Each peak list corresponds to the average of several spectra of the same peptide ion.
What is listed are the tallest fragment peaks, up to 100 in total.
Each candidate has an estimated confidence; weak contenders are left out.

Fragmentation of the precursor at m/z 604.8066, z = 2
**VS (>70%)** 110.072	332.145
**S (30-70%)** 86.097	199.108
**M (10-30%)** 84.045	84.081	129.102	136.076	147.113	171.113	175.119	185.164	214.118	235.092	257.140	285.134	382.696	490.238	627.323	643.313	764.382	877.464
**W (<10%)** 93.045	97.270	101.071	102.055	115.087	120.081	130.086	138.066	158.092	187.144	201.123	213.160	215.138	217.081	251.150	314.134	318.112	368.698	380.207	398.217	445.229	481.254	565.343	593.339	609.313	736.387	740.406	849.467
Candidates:
1) HFITQHLPTD: 99%
Mods: none; Chemical formula: C55H81N15O16; Calculated mass: 1207.5986 Da; Share of listed intensity explained: 71%; Bond coverage: 6 of 9; Stretches of unproven order: H1-F2, T4-Q5, T9-D10
Assigned peaks:
m/z 84.045: immonium Q-NH3
m/z 86.097: immonium L/I
m/z 101.071: immonium Q
m/z 110.072: immonium H
m/z 120.081: immonium F
m/z 171.113: PT-CO internal
m/z 187.144: IT-CO internal
m/z 199.108: PT internal
m/z 215.138: IT internal
m/z 217.081: y2-H2O
m/z 235.092: y2
m/z 251.150: HL internal
m/z 257.140: a2
m/z 285.134: b2
m/z 314.134: y3-H2O
m/z 332.145: y3
m/z 380.207: b3-H2O
m/z 382.696: b6++
m/z 398.217: b3
m/z 445.229: y4
m/z 481.254: b4-H2O
m/z 609.313: b5-H2O
m/z 627.323: b5
m/z 736.387: a6
m/z 764.382: b6
m/z 849.467: a7
m/z 877.464: b7

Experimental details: The sample was prepared from Escherichia coli. Frag. method: HCD.